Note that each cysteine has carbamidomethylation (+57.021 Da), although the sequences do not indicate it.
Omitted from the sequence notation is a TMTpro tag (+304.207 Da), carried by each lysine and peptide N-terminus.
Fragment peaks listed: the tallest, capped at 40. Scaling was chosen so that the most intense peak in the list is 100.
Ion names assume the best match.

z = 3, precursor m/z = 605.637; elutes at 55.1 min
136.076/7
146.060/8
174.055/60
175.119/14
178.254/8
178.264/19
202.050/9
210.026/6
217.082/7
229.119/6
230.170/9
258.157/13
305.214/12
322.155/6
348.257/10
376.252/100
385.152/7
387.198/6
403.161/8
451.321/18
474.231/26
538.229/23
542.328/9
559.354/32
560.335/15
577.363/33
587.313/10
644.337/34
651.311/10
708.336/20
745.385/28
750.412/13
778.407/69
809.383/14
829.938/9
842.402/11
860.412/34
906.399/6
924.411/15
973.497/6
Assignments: 175.119: y_1 | 217.082: internal DT | 229.119: internal ID | 258.157: y_2-CH4SO | 305.214: cleaved tag | 322.155: y_2 | 348.257: a_1 | 376.252: b_1 | 385.152: internal PSW[Dioxidation]-H2O | 387.198: y_3-CH4SO | 403.161: internal PSW[Dioxidation] | 474.231: y_4-CH4SO | 538.229: y_4 | 542.328: b_3-H2O | 560.335: b_3 | 587.313: y_5-CH4SO | 644.337: y_6-CH4SO | 651.311: y_5 | 708.336: y_6 | 745.385: y_7-CH4SO | 750.412: a_4 | 778.407: b_4 | 809.383: y_7 | 860.412: y_8-CH4SO | 906.399: y_8-H2O | 924.411: y_8 | 973.497: y_9-CH4SO
Candidate: APSW[Dioxidation]IDTGLSEM[Oxidation]R [90%]
PTMs: dioxidation on W4 and oxidation on M12
Explained intensity: 69%
Cleavages seen: 10 of 12
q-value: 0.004
Neutral mass: 1813.889 Da

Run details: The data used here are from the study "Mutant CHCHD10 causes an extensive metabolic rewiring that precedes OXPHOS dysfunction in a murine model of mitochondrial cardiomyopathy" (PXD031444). The sample originates from Mus musculus. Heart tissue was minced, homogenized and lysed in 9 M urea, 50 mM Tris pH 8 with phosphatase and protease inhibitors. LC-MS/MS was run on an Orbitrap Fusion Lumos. Experimental condition: material: heart. The proteins were cleaved with trypsin. Instrument: Orbitrap Fusion Lumos, HCD.